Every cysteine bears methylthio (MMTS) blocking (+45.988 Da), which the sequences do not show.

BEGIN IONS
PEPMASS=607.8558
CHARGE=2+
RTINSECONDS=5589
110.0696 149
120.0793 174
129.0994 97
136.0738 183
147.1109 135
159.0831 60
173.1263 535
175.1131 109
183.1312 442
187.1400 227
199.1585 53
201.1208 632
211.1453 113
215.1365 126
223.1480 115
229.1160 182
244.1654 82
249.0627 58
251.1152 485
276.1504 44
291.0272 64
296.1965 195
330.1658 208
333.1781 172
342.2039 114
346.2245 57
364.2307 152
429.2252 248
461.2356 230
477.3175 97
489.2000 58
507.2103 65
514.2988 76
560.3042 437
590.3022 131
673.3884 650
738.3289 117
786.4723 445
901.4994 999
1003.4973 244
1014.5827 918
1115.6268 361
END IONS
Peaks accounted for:
y1 +K: 147.1109
y3 +GE: 333.1781
y4 +Q: 461.2356
y5 +V: 560.3042
y6 +I: 673.3884
y7 +I: 786.4723
y8 +D: 901.4994
y9 +L: 1014.5827
y10 +T: 1115.6268
b2 +VT: 201.1208
b3-H2O: 296.1965
a2: 173.1263
int. TLD: 330.1658
int. LDI: 342.2039
Potential peptides: {"VTLDIIVQGEK": "99%"}
Modified residues: none; Elemental formula: C54H95N13O18; Species: Heligmosomoides polygyrus; Peptide ends: one end was not made by the enzyme; Order taken from the database: G9-E10

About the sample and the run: Biological source: Heligmosomoides polygyrus bakeri. Cleaved with trypsin. The mass spectrometer was LTQ Orbitrap Elite.